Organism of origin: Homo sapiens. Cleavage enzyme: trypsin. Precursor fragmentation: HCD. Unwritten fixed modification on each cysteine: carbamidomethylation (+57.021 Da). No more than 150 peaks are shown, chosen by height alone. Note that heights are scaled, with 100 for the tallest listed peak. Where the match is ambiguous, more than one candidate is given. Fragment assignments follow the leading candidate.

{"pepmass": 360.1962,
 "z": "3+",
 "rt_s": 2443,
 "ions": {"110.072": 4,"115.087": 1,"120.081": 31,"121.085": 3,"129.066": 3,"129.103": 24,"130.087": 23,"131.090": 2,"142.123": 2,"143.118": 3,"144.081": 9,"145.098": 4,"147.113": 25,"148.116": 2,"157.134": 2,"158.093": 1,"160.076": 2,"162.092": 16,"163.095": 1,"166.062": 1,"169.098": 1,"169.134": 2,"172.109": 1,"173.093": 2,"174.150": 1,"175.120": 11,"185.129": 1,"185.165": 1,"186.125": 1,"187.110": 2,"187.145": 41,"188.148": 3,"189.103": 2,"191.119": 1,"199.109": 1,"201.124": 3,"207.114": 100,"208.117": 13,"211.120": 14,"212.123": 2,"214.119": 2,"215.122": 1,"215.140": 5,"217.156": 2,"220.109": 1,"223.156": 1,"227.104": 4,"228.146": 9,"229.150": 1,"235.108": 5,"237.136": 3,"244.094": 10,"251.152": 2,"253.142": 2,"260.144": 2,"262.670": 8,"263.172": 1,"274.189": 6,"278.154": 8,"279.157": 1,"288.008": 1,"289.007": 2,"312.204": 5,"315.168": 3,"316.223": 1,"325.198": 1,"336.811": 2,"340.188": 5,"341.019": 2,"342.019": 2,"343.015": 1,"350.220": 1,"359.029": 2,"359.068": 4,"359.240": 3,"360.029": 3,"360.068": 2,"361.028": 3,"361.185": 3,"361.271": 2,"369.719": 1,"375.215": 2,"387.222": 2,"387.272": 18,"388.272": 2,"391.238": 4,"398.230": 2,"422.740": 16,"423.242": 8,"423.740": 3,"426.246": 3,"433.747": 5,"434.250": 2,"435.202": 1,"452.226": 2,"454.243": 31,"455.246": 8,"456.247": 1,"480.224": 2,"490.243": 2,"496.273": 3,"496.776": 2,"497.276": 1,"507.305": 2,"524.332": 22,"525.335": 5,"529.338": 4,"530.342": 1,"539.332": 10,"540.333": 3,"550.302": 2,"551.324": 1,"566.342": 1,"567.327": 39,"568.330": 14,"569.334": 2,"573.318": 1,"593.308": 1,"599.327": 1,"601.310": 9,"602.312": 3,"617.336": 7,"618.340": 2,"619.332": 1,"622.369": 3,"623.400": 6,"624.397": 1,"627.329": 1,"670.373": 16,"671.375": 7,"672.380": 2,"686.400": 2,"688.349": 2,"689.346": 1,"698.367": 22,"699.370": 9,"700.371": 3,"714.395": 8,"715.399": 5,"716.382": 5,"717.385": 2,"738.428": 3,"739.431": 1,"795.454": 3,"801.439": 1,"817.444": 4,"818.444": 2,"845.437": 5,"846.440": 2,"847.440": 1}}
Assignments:
m/z 147.113: y1 +K
m/z 278.154: y2 +M
m/z 391.238: y3 +L
m/z 617.336: y5 +PE
m/z 387.222: y6++ +R
m/z 422.740: y7++ +A
m/z 496.273: y8++ +F
m/z 235.108: b2 +SF
m/z 688.349: b6
m/z 129.103: y1-H2O
m/z 130.087: y1-NH3
m/z 260.144: y2-H2O
m/z 599.327: y5-H2O
m/z 207.114: a2
m/z 325.198: internal ARP
m/z 340.188: internal PEL
m/z 375.215: internal FAR
m/z 454.243: internal ARPE
m/z 120.081: imm(F)
m/z 121.085: imm(F) iso1
m/z 131.090: y1-NH3 iso1
m/z 148.116: y1 iso1
m/z 208.117: a2 iso1
m/z 279.157: y2 iso1
m/z 423.242: y7++ iso1
m/z 423.740: y7++ iso2
m/z 455.246: internal ARPE iso1
m/z 456.247: internal ARPE iso2
m/z 496.776: y8++ iso1
m/z 497.276: y8++ iso2
m/z 618.340: y5 iso1
Suggested sequence: SFARPELMK
Confidence: 0.99
Mods: none
Elemental formula: C48H79N13O13S
Precursor mass error: +2.5 ppm
Intensity explained: 39%
Stretches of unproven order: P5-E6